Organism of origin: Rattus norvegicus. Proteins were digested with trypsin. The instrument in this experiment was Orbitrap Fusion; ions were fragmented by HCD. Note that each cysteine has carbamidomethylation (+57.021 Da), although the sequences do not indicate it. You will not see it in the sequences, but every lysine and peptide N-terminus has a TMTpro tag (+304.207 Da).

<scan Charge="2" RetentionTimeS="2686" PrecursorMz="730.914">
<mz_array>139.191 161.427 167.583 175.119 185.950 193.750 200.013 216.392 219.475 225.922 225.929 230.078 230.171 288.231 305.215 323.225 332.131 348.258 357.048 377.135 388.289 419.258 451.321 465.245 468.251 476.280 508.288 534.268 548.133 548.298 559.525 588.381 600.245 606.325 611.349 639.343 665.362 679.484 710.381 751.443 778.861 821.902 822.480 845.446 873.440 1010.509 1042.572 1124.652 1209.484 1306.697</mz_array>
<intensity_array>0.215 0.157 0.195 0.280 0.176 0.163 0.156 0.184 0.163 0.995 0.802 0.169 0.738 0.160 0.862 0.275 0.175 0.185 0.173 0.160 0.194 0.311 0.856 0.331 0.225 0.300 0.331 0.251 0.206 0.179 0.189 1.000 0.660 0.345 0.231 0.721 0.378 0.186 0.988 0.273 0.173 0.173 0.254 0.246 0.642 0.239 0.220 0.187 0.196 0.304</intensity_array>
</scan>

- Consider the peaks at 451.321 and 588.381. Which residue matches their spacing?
  The distance between the peaks is 137.060, which fits the residue mass of histidine (H), 137.059.

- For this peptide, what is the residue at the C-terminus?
  K, that is, lysine.

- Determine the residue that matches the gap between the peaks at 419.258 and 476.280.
  The spacing of 57.022 matches glycine (G), whose residue mass is 57.021.

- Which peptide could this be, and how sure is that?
  NGYAYHK (firm)

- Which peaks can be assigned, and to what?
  {"588.38": "y2+", "710.38": "b4+", "305.22": "whole tag", "451.32": "y1+", "639.34": "b3+", "873.44": "b5+", "419.26": "b1+", "476.28": "b2+", "751.44": "y3+", "822.48": "y4+", "845.45": "a5+", "1010.51": "b6+", "611.35": "a3+", "1042.57": "y6+"}

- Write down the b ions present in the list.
  b1, b2, b3, b4, b5 and b6.

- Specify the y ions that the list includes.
  y1, y2, y3, y4 and y6.

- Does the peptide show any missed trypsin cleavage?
  Zero.